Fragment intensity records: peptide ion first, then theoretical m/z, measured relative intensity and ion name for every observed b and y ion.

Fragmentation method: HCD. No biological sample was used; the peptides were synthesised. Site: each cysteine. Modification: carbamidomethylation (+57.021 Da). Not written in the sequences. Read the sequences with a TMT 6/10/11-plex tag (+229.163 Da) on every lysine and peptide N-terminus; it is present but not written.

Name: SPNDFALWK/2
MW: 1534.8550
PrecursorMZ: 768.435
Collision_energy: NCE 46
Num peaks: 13
317.20 58 b1
376.28 45 y1
528.30 8 b3
562.36 35 y2
643.32 100 b4
675.44 14 y3
746.48 6 y4
790.39 26 b5
861.43 16 b6
893.54 4 y5
974.51 4 b7
1008.57 1 y6
1219.67 1 y8

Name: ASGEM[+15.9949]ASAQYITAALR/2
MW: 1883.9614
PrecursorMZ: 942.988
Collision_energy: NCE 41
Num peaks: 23
175.12 100 y1
288.20 12 y2
301.21 74 b1
359.24 16 y3
388.24 35 b2
430.28 31 y4
445.26 33 b3
531.32 22 y5
547.30 9 y10++
574.30 72 b4
644.41 13 y6
656.34 2 y12++
721.34 9 b5
792.38 8 b6
807.47 13 y7
879.41 6 b7
935.53 12 y8
950.45 8 b8
1006.57 25 y9
1078.50 9 b9
1093.60 20 y10
1164.64 32 y11
1241.57 2 b10

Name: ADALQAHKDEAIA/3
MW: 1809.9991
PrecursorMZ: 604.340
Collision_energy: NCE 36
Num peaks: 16
203.14 7 y2
301.21 11 b1
416.23 39 b2
468.76 25 b7++
487.27 96 b3
506.78 18 y7++
600.36 100 b4
647.39 7 b8++
704.90 14 b9++
728.41 61 b5
769.42 21 b10++
799.45 61 b6
804.94 25 b11++
875.50 29 y6
1012.56 18 y7
1083.60 11 y8

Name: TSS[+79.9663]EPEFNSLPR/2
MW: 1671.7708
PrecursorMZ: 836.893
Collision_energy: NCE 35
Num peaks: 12
175.12 52 y1
272.17 55 y2
331.22 49 b1
385.26 15 y3
418.25 29 b2
472.29 14 y4
586.33 13 y5
714.29 7 b4
733.40 31 y6
940.39 7 b6
959.49 100 y8
1088.54 25 y9

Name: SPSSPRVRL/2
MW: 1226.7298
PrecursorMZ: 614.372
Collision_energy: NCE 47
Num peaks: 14
288.20 19 y2
317.20 100 b1
387.27 12 y3
421.24 19 b6++
456.27 2 y8++
470.77 5 b7++
501.29 26 b3
548.82 17 b8++
588.32 60 b4
640.43 7 y5
727.46 2 y6
814.49 2 y7
841.47 2 b6
911.54 14 y8

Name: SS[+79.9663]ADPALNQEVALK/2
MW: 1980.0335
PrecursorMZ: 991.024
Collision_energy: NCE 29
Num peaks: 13
317.20 16 b1
376.28 74 y1
484.20 13 b2
489.36 24 y2
560.40 38 y3
659.47 14 y4
670.26 100 b4
788.51 5 y5
838.35 6 b6
1030.61 14 y7
1311.78 69 y10
1426.81 6 y11
1497.85 7 y12

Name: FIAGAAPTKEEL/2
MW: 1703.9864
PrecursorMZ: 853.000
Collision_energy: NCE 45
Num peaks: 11
377.24 100 b1
490.32 32 b2
561.36 16 b3
618.38 30 b4
658.41 1 b9++
689.42 20 b5
747.45 4 y4
760.46 6 b6
848.49 2 y5
945.55 6 y6
1016.58 1 y7

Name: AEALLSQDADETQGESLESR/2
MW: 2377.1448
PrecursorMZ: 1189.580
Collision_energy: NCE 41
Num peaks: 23
175.12 19 y1
262.15 37 y2
301.21 35 b1
391.19 4 y3
430.25 93 b2
501.29 100 b3
504.28 5 y4
591.31 19 y5
614.37 69 b4
720.35 3 y6
727.46 30 b5
777.37 8 y7
814.49 8 b6
905.43 4 y8
942.55 2 b7
1006.48 9 y9
1057.57 9 b8
1128.61 2 b9
1135.52 19 y10
1243.64 3 b10
1250.55 2 y11
1321.59 12 y12
1651.70 1 y15

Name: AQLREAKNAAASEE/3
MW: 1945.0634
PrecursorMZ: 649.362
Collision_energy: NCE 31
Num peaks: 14
148.06 71 y1
301.21 36 b1
349.73 21 b4++
364.14 36 y3
414.25 57 b5++
429.27 29 b2
720.94 29 b9++
756.46 71 b10++
759.41 57 y12++
791.98 86 b11++
823.44 64 y13++
835.49 100 b12++
900.01 50 b13++
1248.63 29 y10

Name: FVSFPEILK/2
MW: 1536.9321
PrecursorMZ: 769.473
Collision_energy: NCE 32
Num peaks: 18
376.28 39 y1
377.24 49 b1
414.77 2 y5++
476.31 48 b2
488.31 1 y6++
489.36 25 y2
563.34 44 b3
602.44 18 y3
710.41 52 b4
731.49 6 y4
807.46 2 b5
828.54 100 y5
936.50 18 b6
975.61 20 y6
1049.59 14 b7
1062.64 42 y7
1161.71 26 y8
1162.67 27 b8